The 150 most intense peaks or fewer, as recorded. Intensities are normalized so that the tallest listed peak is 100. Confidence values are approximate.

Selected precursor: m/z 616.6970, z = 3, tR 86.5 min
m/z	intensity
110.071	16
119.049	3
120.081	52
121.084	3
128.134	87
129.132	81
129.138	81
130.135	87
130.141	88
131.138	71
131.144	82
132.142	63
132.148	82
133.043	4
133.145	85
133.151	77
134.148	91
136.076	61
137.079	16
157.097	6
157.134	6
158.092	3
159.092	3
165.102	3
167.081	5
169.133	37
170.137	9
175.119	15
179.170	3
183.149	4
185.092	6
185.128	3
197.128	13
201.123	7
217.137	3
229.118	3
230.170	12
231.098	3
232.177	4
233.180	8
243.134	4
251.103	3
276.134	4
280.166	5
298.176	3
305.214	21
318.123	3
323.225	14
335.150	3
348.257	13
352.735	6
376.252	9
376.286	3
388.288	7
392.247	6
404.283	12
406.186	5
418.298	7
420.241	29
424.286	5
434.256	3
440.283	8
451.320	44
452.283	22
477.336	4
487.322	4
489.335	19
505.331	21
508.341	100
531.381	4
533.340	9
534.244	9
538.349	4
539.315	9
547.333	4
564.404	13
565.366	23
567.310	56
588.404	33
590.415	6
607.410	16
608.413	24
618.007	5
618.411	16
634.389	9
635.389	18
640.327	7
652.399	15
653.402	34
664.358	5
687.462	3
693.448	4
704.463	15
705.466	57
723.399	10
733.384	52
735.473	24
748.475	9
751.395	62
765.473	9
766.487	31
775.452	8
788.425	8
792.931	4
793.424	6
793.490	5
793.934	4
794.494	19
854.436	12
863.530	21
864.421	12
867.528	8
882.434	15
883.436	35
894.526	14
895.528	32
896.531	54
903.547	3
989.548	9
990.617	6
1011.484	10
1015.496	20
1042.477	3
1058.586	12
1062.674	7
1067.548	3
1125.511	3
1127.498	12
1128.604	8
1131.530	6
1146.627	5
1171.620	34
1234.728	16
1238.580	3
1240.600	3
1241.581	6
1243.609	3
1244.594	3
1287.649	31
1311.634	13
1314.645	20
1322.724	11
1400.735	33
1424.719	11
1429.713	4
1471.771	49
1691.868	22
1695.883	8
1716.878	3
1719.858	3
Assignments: 508.341 is y2 | 134.148 is tag reporter | 130.141 is tag reporter | 130.135 is tag reporter | 128.134 is tag reporter | 133.145 is tag reporter | 131.144 is tag reporter | 132.148 is tag reporter | 129.132 is tag reporter | 129.138 is tag reporter | 133.151 is tag reporter | 131.138 is tag reporter | 132.142 is tag reporter | 136.076 is imm(Y) | 120.081 is imm(F) | 451.320 is y1 | 565.366 is b2 | 452.283 is b1 | 305.214 is cleaved tag | 607.410 is y3 | 137.079 is imm(Y) 13C | 652.399 is b3 | 704.463 is y4 | 894.526 is b5 | 1322.724 is b9-H2O | 634.389 is b3-H2O | 352.735 is y4 2+ | 424.286 is a1 | 121.084 is imm(F) 13C
Peptide candidates:
#1 (+304.21)-FLSLEYSPVGK(+304.21)	high
Mods: a TMTpro tag on the N-terminus and a TMTpro tag on K11 | Intensity explained: 48% | Bonds covered: 8 of 10 | Protein match: Rho GTPase-activating protein 39 (Arhgap39, A6HSD4) | Location: 380-390 | Observed mass: 1847.069 Da | Order not fixed by the main ion series: L4-E5, Y6-S7

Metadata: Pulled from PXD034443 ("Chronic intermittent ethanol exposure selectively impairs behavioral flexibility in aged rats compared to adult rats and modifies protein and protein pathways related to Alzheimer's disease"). Taxon: Rattus norvegicus. Protein digestion was performed with trypsin. Analysis was carried out on Q Exactive HF.